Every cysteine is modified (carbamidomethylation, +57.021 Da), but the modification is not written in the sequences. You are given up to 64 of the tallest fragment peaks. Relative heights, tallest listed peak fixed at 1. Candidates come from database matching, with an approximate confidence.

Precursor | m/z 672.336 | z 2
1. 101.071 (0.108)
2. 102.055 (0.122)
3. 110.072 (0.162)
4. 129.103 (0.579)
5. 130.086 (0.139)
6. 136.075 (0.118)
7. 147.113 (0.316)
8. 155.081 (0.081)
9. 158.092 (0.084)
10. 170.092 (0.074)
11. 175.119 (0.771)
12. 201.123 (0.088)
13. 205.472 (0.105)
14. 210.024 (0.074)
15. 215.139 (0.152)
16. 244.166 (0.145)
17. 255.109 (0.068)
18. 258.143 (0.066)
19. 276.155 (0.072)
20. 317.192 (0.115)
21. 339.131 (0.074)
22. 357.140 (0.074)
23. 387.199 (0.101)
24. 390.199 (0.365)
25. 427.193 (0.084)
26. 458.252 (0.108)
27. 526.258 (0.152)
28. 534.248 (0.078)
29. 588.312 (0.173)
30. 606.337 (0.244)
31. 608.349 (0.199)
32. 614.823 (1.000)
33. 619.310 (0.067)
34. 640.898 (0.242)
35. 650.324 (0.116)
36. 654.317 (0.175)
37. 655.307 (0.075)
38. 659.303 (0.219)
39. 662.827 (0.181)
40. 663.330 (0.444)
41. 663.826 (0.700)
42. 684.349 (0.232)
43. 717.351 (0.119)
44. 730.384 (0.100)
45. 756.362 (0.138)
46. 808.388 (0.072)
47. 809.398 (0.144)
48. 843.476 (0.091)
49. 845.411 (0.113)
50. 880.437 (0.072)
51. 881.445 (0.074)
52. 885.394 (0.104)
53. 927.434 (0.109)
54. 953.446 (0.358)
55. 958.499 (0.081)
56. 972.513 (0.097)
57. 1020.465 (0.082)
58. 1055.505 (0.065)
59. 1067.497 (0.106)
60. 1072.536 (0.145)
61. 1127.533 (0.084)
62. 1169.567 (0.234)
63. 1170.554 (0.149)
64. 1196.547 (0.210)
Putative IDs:
#1 DRNLQEGNLER | 99%
Mods: none | Chemical formula: C53H90N20O21 | Theoretical neutral mass: 1342.6589 Da | Matched intensity: 40% | Backbone bonds with an ion: 8 of 10 | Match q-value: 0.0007 | Protein: Transmembrane emp24 domain-containing protein 1 (TMED1, Q13445) | Organism: Homo sapiens | Observed mass: 1342.657 Da
Annotated peaks:
614.823	y10^2
175.119	y1
663.826	p-NH3^2
663.330	p-H2O^2
1169.567	b10
588.312	y5
1072.536	y9
756.362	b6
102.055	imm(E)
717.351	y6
845.411	y7
927.434	b8
101.071	imm(Q)
158.092	y1-NH3
958.499	y8
255.109	b2-NH3
1055.505	y9-NH3

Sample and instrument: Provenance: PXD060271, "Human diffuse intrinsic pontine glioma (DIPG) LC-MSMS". The sample is from Homo sapiens. Digestion protease: trypsin. Mass spectrometer: Q Exactive HF. Fragmentation method: HCD.